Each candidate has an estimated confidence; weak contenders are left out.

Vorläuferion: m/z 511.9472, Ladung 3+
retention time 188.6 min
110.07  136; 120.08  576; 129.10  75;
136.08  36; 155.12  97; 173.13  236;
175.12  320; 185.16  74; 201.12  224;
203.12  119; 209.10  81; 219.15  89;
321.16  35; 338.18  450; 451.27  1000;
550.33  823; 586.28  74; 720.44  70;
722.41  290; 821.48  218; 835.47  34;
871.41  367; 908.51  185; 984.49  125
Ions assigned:
ion	m/z
imm. H	110.07
imm. F	120.08
imm. Y	136.08
y1	175.12
a2	203.12
internal AH	209.10
y2-NH3	321.16
y2	338.18
y3	451.27
y4	550.33
b5	586.28
y6	720.44
y7	835.47
b8	871.41
b9	984.49
Proposed peptide: VMAHFLDGLVIYR (99%)
Modifications: none
Precursor mass error: +1.6 ppm
Backbone bonds with an ion: 8 of 12
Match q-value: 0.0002
Organism: Pseudomonas putida
Neutral mass: 1532.820 Da
Order taken from the database: V1-F5

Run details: The sample was sourced from Pseudomonas putida KT2440. Sample conditions: strain: PaW85 (KT2440 isogenic); material: whole cells; genotype: rluA deletion; medium: M9 glucose + casamino acids; time: mid-log phase. Proteolysis: trypsin. MS/MS acquired on LTQ Orbitrap XL.